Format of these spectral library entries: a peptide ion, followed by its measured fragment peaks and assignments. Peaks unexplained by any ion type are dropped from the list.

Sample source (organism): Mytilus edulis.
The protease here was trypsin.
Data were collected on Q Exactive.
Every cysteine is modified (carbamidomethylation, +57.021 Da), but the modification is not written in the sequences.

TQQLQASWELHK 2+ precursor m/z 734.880
110.071|52 immonium H,129.102|46 y(1)-18,130.086|15 y(1)-17,147.112|19 y(1),159.091|16 immonium W,214.154|15 internal QL-28,
230.113|100 b(2),242.149|18 internal QL,251.149|18 internal LH,266.160|33 y(2)-18,284.171|42 y(2),341.143|17 b(3)-17,
358.171|43 b(3),397.253|24 y(3),526.294|16 y(4),712.371|16 y(5),799.407|40 y(6),870.443|62 y(7),
981.481|37 y(8)-17,998.499|40 y(8),1111.585|39 y(9)
Reliability: 99%

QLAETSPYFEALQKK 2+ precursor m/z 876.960
129.102|52 y(1)-18,136.075|38 immonium Y,147.112|14 y(1),185.092|13 internal SP,201.087|24 internal AE,214.155|59 a(2),
242.149|36 b(2),296.160|27 b(3)-17,313.184|15 b(3),587.386|34 y(5),721.350|31 internal PYFEAL,863.496|31 y(7),
867.958|29 precursor-18^2,868.455|45 precursor-17^2,1123.616|100 y(9),1210.654|51 y(10),1311.673|50 y(11),1440.725|28 y(12),
1511.775|57 y(13)
Reliability: 99%

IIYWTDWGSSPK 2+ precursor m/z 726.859
129.102|19 y(1)-18,130.086|6 y(1)-17,136.075|56 immonium Y,147.112|11 y(1),159.091|25 immonium W,199.180|100 a(2),
226.154|7 y(2)-18,227.175|57 b(2),244.165|28 y(2),322.155|16 internal YW-28,331.198|14 y(3),350.150|11 internal YW,
390.237|6 b(3),403.158|5 internal WTD,418.228|8 y(4),475.249|24 y(5),661.329|38 y(6),776.354|21 y(7),
859.389|5 y(8)-18,877.402|62 y(8),1063.484|39 y(9),1226.542|63 y(10)
Reliability: 99%

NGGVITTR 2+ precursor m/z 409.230
72.081|70 immonium V,74.060|19 immonium T,86.097|100 immonium L/I,87.055|23 a(1),144.076|13 a(2),158.092|12 y(1)-17,
172.071|39 b(2),175.119|49 y(1),215.138|12 internal IT,229.093|29 b(3),377.214|39 y(3),490.297|64 y(4),
589.365|15 y(5),646.388|16 y(6),703.408|15 y(7)
Reliability: 99%